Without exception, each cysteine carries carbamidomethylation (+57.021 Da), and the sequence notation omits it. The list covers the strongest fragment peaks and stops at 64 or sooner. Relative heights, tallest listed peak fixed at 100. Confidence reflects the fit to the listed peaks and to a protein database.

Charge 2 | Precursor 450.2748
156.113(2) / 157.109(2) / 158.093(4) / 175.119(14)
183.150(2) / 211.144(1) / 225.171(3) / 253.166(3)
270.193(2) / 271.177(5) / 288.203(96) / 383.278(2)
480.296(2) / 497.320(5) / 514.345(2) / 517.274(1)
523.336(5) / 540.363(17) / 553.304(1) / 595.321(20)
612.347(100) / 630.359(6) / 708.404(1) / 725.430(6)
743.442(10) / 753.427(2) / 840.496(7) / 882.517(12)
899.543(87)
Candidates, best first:
  RLLNDLR (confidence 65%)
  RLINDLR (confidence 30%)
Observed mass: 898.535 Da
Ions assigned, assuming the first:
175.119  y1
288.203  y2
517.274  y4
630.359  y5
743.442  y6
270.193  b2
383.278  b3
497.320  b4
612.347  b5
725.430  b6
157.109  y1-H2O
158.093  y1-NH3
271.177  y2-NH3
253.166  b2-NH3
480.296  b4-NH3
595.321  b5-NH3
708.404  b6-NH3
899.543  p

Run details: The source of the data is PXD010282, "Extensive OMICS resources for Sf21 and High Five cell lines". Species in the dataset: Spodoptera frugiperda and Trichoplusia ni. Experimental condition: strain: High Five; material: cells; extract: tryptic peptides, high pH reversed-phase prefractionated; method: MaxQuant Andromeda peak list, HCD FTMS. The proteins were cleaved with trypsin. Fragments with a clear isotope pattern were recalculated as singly charged ions.